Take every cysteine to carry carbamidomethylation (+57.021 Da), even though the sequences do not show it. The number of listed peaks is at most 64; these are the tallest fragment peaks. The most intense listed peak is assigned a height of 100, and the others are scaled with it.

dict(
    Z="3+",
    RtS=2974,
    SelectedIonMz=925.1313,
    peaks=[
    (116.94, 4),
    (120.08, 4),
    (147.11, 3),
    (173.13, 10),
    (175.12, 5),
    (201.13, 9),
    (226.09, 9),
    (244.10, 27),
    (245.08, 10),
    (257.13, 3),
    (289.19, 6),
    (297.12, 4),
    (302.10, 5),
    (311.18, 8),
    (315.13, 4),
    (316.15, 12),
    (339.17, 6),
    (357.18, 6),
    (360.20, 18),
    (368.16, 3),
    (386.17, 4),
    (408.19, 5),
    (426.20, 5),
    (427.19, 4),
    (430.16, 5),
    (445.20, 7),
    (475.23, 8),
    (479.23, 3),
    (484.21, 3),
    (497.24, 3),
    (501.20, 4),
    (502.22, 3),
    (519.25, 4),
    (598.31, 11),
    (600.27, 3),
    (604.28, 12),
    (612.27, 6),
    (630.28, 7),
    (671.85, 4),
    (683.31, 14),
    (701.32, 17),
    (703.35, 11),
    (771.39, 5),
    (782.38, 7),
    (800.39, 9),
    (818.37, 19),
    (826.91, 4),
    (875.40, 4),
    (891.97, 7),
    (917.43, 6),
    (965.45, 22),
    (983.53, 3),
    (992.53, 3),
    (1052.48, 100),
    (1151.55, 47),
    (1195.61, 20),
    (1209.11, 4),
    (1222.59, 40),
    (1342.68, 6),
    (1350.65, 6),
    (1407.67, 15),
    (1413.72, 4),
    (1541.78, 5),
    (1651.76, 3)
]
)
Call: ENISAEM[+15.9949]TVIQGAAFPDSHEEVIAAK (0.90)
Molecular formula: C119H189N31O43S
Calculated monoisotopic mass: 2772.3276 Da
Mass error: +16.0 ppm
Explained intensity: 25%
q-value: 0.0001
Species: Brochothrix thermosphacta
Observed mass: 2772.372 Da
Assigned peaks:
147.11,y1
289.19,y3
983.53,y9
1195.61,y11
598.31,y11^2+
1342.68,y12
671.85,y12^2+
1413.72,y13
1541.78,y15
771.39,y15^2+
891.97,y17^2+
1209.11,y23^2+
244.10,b2
357.18,b3
201.13,y2-NH3
826.91,y16-NH3^2+
226.09,b2-H2O
339.17,b3-H2O
426.20,b4-H2O
427.19,b4-NH3
497.24,b5-H2O
257.13,int QGA
120.08,immonium F

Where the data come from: Conditions of this sample: material: bacterial cells; medium: meat simulation medium; time: exponential growth phase. Proteolytic enzyme: trypsin. Recorded with HCD fragmentation (instrument: Q Exactive HF-X).